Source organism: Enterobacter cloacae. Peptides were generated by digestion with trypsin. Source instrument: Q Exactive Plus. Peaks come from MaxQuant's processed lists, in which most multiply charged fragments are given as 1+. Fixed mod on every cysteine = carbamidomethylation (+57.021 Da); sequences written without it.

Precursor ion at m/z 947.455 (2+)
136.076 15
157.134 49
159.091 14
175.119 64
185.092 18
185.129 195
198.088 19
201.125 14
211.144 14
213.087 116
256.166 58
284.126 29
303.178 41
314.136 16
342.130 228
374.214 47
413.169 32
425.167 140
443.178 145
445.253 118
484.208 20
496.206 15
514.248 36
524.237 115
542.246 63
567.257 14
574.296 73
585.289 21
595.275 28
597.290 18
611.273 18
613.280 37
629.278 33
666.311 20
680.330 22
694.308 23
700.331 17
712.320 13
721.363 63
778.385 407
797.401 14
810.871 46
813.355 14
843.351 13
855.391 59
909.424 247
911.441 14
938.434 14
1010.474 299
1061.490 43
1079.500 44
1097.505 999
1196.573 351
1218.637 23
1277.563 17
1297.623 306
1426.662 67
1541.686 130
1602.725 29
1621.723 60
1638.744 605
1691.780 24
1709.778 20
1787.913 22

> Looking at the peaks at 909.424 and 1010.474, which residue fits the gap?
For a gap of 101.050, the match is threonine (T), with residue mass 101.048.

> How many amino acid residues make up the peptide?
Its length is 18 residues.

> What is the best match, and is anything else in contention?
1. IAAPDETVSTMGFEAAQR	99%

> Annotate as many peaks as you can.
1097.505 -> y10 | 1638.744 -> y15 | 778.385 -> y7 | 1196.573 -> y11 | 1297.623 -> y12 | 1010.474 -> y9 | 909.424 -> y8 | 342.130 -> internal PDE | 185.129 -> b2 | 443.178 -> internal PDET | 1541.686 -> y14 | 445.253 -> y4 | 213.087 -> internal PD | 574.296 -> y5 | 1426.662 -> y13 | 175.119 -> y1 | 721.363 -> y6 | 542.246 -> internal PDETV | 1621.723 -> y15-17 | 855.391 -> y16^2 | 256.166 -> b3 | 157.134 -> a2 | 374.214 -> y3 | 810.871 -> y15-18^2 | 1079.500 -> y10-18 | 303.178 -> y2 | 629.278 -> internal PDETVS | 413.169 -> internal APDE | 284.126 -> internal APD | 1691.780 -> y16-18 | 680.330 -> b7-18 | 1709.778 -> y16 | 597.290 -> b6 | 185.092 -> internal PD-28 | 201.125 -> internal TV | 797.401 -> b8

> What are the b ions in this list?
b2, b3, b6 and b8.

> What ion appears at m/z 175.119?
The peak at m/z 175.119 comes from y1, that is, the last residue (R), charge 1+.

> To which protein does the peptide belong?
Beta-ketoacyl-[acyl-carrier-protein] synthase III (fabH, A0A7H8UIN5), residues 44 to 61.